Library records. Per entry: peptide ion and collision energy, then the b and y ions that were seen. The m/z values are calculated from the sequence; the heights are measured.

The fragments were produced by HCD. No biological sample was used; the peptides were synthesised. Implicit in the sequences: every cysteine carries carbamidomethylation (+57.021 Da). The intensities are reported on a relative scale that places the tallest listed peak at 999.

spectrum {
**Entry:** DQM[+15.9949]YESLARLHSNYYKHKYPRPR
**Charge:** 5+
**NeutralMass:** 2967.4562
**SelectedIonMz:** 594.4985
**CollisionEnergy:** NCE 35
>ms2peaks
175.119|783[y1]  244.093|646[b2]  263.166|59[y4^2]  272.172|157[y2]  318.519|196[y7^3]  344.698|59[y5^2]  391.128|157[b3]  408.746|274[y6^2]
415.572|39[y9^3]  428.273|39[y3]  469.926|78[y10^3]  477.275|999[y7^2]  525.326|333[y4]  536.951|118[y12^3]  541.323|529[y8^2]  582.638|118[y13^3]
620.332|59[y14^3]  622.854|450[y9^2]  672.366|176[y15^3]  688.389|255[y5]  696.045|274[y16^3]  704.386|255[y10^2]  733.740|176[y17^3]  761.407|235[y11^2]
762.750|783[y18^3]  804.923|274[y12^2]  805.765|529[y19^3]  816.484|196[y6]  860.119|157[y20^3]  873.453|118[y13^2]
}

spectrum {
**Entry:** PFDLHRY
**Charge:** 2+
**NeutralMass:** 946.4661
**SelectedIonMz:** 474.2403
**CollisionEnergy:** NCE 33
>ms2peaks
182.081|60[y1]  245.128|100[b2]  294.666|40[y4^2]  338.182|120[y2]  352.180|30[y5^2]  360.155|240[b3]  383.703|20[b6^2]  425.714|110[y6^2]
473.239|20[b4]  475.241|260[y3]  588.325|609[y4]  703.352|999[y5]  850.421|939[y6]
}

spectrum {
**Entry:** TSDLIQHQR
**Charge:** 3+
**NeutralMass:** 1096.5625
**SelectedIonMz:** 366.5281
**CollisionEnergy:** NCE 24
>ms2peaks
175.119|90[y1]  189.087|130[b2]  220.622|30[y3^2]  284.651|60[y4^2]  303.178|180[y2]  304.114|50[b3]  341.193|280[y5^2]  397.735|440[y6^2]
417.198|20[b4]  440.236|460[y3]  455.249|669[y7^2]  498.765|999[y8^2]  568.295|769[y4]  681.379|310[y5]  794.463|40[y6]
}

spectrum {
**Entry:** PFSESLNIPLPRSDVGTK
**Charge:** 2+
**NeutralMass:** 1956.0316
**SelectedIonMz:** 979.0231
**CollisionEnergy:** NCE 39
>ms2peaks
147.113|80[y1]  245.128|310[b2]  248.160|40[y2]  305.182|60[y3]  332.160|260[b3]  404.250|120[y4]  461.203|140[b4]  519.277|20[y5]
548.235|110[b5]  606.309|50[y6]  661.319|40[b6]  762.410|30[y7]  775.362|60[b7]  859.463|190[y8]  888.446|30[b8]  972.547|40[y9]
1069.600|999[y10]  1182.684|130[y11]  1296.727|170[y12]  1409.811|50[y13]  1496.843|80[y14]  1553.796|40[b14]  1625.886|20[y15]  1712.918|50[y16]
1859.986|20[y17]
}

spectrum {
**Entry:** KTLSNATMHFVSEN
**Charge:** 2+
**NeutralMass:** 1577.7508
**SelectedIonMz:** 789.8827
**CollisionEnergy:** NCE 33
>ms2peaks
133.061|260[y1]  230.150|120[b2]  262.103|50[y2]  343.234|50[b3]  349.135|160[y3]  430.266|20[b4]  448.204|50[y4]  492.750|999[b9^2]
566.284|519[b10^2]  595.272|50[y5]  615.346|40[b6]  615.819|210[b11^2]  659.335|100[b12^2]  716.394|70[b7]  723.856|60[b13^2]  732.331|150[y6]
847.434|300[b8]  863.372|30[y7]  964.419|30[y8]  984.493|190[b9]  1035.456|30[y9]  1131.562|90[b10]  1149.499|10[y10]  1230.630|60[b11]
1236.531|40[y11]  1349.615|40[y12]  1450.663|20[y13]
}

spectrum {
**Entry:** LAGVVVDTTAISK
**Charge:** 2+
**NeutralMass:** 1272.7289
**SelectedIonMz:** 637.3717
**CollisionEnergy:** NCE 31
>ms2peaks
147.113|180[y1]  185.128|539[b2]  234.145|170[y2]  242.150|879[b3]  341.218|490[b4]  347.229|120[y3]  368.198|20[y7^2]  418.266|90[y4]
440.287|150[b5]  467.266|20[y9^2]  519.314|80[y5]  539.355|20[b6]  620.361|190[y6]  735.388|470[y7]  834.457|829[y8]  856.477|30[b9]
933.525|999[y9]  1032.594|60[y10]  1089.615|370[y11]
}

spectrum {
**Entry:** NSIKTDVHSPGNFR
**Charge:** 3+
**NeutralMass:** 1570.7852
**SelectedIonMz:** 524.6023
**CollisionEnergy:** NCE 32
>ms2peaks
175.119|404[y1]  202.082|214[b2]  295.656|143[y5^2]  315.166|143[b3]  322.187|24[y2]  407.701|166[y7^2]  448.235|238[b8^2]  457.236|119[y8^2]
491.751|48[b9^2]  493.252|119[y4]  590.305|999[y5]  629.320|190[y11^2]  677.337|619[y6]  685.862|24[y12^2]  758.404|143[b7]  814.395|95[y7]
895.463|24[b8]
}